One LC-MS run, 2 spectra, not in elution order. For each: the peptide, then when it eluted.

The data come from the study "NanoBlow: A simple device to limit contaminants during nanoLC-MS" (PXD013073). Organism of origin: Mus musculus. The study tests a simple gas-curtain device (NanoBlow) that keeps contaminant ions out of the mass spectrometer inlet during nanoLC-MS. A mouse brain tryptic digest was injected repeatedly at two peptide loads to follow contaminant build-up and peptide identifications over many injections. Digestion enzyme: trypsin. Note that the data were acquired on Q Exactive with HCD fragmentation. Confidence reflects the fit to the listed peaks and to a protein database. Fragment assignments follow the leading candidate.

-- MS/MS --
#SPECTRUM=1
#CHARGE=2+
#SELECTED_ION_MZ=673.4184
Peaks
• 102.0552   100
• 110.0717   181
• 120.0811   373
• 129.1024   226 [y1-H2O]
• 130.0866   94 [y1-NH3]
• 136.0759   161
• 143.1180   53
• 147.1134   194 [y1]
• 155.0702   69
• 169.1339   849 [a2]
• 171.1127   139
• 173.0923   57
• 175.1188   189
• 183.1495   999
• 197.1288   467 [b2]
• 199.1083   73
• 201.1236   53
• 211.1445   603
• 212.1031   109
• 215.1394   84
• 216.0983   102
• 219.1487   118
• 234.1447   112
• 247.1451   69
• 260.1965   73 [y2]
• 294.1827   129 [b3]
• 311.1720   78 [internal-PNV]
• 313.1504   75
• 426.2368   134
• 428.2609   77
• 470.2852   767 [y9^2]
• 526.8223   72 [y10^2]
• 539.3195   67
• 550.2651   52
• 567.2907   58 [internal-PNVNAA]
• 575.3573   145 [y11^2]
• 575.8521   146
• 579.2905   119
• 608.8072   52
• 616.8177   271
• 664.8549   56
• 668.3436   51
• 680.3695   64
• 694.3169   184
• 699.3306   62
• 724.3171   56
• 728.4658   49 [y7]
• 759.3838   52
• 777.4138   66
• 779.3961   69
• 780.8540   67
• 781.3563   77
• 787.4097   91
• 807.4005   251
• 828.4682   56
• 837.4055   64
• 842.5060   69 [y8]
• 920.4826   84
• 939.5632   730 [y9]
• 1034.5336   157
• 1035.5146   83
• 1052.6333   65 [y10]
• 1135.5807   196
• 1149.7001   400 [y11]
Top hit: PVPLPNVNAAILK
Match confidence: 99%
Other candidates: n/a
tR = 78.7 min

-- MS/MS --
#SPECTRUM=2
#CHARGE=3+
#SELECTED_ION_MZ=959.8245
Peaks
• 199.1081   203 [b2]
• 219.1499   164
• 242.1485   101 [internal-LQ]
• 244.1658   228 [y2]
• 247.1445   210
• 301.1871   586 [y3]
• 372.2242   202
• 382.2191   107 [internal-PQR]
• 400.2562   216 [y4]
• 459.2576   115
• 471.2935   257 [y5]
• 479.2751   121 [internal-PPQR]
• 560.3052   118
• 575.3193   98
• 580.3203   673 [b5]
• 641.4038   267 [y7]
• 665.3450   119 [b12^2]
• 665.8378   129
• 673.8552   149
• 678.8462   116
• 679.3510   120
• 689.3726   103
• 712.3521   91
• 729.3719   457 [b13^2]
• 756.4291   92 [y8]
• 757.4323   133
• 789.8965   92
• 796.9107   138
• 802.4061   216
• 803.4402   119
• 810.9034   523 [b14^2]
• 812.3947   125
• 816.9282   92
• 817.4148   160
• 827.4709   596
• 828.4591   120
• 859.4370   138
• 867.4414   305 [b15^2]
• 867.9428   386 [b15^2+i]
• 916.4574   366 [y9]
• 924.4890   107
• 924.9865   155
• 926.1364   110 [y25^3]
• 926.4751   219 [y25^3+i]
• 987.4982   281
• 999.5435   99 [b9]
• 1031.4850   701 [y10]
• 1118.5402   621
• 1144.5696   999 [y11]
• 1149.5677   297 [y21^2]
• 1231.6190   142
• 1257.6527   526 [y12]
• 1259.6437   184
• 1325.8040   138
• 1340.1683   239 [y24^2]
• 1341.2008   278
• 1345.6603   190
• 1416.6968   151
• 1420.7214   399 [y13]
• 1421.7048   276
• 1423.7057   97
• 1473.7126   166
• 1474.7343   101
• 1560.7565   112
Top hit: TPPQRPPPQGC[Carbamidomethyl]LQYILDC[Carbamidomethyl]N[Deamidated]GIAVGPK
Match confidence: 99%
Other candidates: n/a
tR = 81.3 min